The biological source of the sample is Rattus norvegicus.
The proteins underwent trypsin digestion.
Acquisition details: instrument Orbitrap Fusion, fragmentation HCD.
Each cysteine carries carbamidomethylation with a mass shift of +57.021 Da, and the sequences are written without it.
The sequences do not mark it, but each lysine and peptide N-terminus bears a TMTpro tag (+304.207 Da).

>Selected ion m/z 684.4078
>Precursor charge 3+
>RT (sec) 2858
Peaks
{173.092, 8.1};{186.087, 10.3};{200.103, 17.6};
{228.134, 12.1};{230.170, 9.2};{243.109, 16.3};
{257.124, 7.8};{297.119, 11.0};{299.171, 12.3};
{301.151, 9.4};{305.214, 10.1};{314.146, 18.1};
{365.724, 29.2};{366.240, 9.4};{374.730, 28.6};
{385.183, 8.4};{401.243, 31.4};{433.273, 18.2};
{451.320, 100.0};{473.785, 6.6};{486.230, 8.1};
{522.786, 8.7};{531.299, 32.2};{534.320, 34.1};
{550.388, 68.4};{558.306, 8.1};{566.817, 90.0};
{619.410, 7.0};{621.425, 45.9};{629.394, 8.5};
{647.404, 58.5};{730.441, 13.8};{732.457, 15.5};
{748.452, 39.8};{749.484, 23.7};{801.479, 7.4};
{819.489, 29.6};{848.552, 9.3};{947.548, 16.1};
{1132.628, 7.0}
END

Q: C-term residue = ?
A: K, that is, lysine.

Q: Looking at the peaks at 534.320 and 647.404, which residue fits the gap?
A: The interval measures 113.084 and matches leucine or isoleucine (L/I), residue mass 113.084.

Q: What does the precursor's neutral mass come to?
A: 2050.202 Da, obtained as 3 × (m/z − 1.00728).

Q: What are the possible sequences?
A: QTITAQNAAVQAVK, almost certain

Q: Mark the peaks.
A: internal TA = 173.092, internal NA = 186.087, internal AQ = 200.103, internal VQ = 228.134, internal QN = 243.109, internal NAA = 257.124, internal AVQ = 299.171, internal TAQ = 301.151, tag ion = 305.214, internal AQN = 314.146, internal AQNA = 385.183, b1 = 433.273, y1 = 451.320, b2 = 534.320, y2 = 550.388, a3 = 619.410, y3 = 621.425, b3-H2O = 629.394, b3 = 647.404, b4-H2O = 730.441, y4-NH3 = 732.457, b4 = 748.452, y4 = 749.484, b5-H2O = 801.479, b5 = 819.489, y5 = 848.552, b6 = 947.548, b8 = 1132.628